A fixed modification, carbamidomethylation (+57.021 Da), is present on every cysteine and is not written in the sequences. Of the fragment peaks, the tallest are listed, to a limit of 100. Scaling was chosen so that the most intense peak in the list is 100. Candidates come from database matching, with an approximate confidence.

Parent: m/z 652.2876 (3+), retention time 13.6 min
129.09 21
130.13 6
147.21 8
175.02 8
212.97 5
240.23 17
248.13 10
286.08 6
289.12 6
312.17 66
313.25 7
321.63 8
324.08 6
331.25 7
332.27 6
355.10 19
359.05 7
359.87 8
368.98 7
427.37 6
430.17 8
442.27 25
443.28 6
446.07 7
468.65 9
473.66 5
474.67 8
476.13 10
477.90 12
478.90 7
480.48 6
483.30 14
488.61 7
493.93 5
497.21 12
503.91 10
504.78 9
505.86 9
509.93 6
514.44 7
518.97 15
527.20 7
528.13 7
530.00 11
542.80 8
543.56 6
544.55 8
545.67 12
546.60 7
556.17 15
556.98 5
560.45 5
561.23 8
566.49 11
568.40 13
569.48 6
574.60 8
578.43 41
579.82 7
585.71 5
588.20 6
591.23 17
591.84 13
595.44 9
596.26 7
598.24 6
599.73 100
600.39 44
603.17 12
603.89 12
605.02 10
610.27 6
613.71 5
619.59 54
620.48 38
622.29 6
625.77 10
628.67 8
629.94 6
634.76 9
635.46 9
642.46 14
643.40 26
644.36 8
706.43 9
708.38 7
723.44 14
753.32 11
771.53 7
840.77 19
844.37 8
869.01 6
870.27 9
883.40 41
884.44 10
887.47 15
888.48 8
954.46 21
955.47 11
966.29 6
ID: EQEKAGQETACQDTMTK (0.98)
Modifications: only the fixed ones
Calculated monoisotopic mass: 1953.8408 Da
Share of listed intensity explained: 21%
Bond coverage: 8 of 16
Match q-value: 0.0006
From protein: Cell envelope biogenesis protein TolA (KEC54_10485, A0A1P8QVN2)
Location: 94-110
Organism: Methylorubrum extorquens
Explained peaks: 147.21 (y1) | 248.13 (y2) | 595.44 (y5) | 723.44 (y6) | 883.40 (y7) | 954.46 (y8) | 477.90 (y8(2+)) | 643.40 (b6) | 771.53 (b7) | 129.09 (y1-H2O) | 706.43 (y6-NH3) | 240.23 (b2-H2O) | 497.21 (b4-H2O) | 568.40 (b5-H2O) | 753.32 (b7-H2O) | 569.48 (b5-H2O isotope) | 644.36 (b6 isotope) | 884.44 (y7 isotope) | 955.47 (y8 isotope)

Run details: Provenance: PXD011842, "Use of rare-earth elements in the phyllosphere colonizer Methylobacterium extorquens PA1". Organism: Methylorubrum extorquens PA1. Experimental condition: strain: PA1; material: bacterial cells. Enzyme used for proteolysis: trypsin. Run on Orbitrap Fusion, fragmented with HCD. Expect fragment mass errors of up to 0.5 m/z.